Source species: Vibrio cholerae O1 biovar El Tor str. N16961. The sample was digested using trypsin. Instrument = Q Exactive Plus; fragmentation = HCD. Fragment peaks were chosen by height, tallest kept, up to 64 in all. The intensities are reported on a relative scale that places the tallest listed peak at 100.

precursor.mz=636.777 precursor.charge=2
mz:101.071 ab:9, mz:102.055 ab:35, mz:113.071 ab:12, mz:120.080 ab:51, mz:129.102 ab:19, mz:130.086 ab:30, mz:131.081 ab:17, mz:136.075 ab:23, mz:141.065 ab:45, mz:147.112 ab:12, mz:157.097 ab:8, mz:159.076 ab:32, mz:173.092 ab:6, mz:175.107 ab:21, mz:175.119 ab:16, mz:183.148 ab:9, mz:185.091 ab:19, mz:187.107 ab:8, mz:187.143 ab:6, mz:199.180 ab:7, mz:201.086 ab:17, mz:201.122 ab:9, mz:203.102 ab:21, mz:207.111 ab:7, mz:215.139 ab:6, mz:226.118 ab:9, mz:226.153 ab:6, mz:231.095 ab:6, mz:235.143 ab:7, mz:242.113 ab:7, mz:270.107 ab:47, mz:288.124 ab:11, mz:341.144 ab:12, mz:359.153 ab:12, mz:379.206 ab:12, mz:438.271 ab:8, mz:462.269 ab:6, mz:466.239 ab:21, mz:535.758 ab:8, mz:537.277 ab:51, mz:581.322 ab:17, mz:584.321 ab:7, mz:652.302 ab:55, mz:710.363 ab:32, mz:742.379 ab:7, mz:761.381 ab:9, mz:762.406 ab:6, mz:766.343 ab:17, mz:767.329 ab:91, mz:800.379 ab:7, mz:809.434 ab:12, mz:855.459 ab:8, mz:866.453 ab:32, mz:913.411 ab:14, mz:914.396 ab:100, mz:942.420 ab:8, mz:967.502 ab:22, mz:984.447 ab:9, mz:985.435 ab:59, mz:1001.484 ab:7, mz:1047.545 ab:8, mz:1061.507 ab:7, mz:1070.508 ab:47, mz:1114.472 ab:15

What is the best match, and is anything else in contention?
  GTEAFN(deam)DASGFR (prob. 99%)

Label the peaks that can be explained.
914.396,y8+
767.329,y7+
985.435,y9+
652.302,y6+
537.277,y5+
120.080,imm(F)
270.107,b3-H2O+
141.065,b2-H2O+
102.055,imm(E)
159.076,b2+
466.239,y4+
203.102,internal-TE-CO
131.081,a2+
201.086,internal-EA
175.119,y1+
1114.472,y10+
359.153,b4+
341.144,b4-H2O+
379.206,y3+
231.095,internal-TE
173.092,internal-EA-CO